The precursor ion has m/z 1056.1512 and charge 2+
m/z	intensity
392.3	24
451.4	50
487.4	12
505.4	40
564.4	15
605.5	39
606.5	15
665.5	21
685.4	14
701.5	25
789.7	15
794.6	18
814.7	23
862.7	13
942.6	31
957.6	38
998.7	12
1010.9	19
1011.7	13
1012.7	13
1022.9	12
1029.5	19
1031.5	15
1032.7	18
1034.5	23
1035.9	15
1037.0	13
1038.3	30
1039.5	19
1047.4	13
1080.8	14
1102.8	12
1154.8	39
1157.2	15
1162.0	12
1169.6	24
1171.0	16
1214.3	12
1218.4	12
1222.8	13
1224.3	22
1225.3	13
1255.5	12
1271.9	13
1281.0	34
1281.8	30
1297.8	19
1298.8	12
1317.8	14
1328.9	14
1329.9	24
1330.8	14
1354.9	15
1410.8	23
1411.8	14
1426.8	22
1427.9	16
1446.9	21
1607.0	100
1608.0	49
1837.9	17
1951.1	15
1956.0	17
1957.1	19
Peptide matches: {"[TMTpro]-SIPVIQIVYETLK[TMTpro]": "99%"}
Error: -1.0 ppm
Intensity explained: 46%
Cleavages seen: 10 of 12
Organism: Homo sapiens
Stretches of unproven order: P3-V4, I7-V8
What each peak is: 1607.0 y_11 | 451.4 y_1 | 1608.0 y_11 M+1 | 505.4 b_2 | 1154.8 b_8 | 957.6 y_5 | 942.6 b_6 | 701.5 b_4 | 392.3 b_1 | 1169.6 y_7 | 1410.8 y_9 | 814.7 b_5 | 665.5 y_3 | 1446.9 b_10 | 1297.8 y_8 | 794.6 y_4 | 564.4 y_2 | 1411.8 y_9 M+1 | 1317.8 b_9 | 1047.4 p-H2O++ | 1298.8 y_8 M+1 | 487.4 b_2-H2O

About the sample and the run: Sample species: Homo sapiens. Sample details: strain: HEK293T; material: cultured cells; extract: AHA-labelled newly synthesized proteins, streptavidin enrichment. The proteins underwent trypsin digestion. Fragmentation was carried out by CID, with Orbitrap Fusion Lumos as the instrument. Low-resolution MS/MS; allow 0.5 m/z on fragment masses.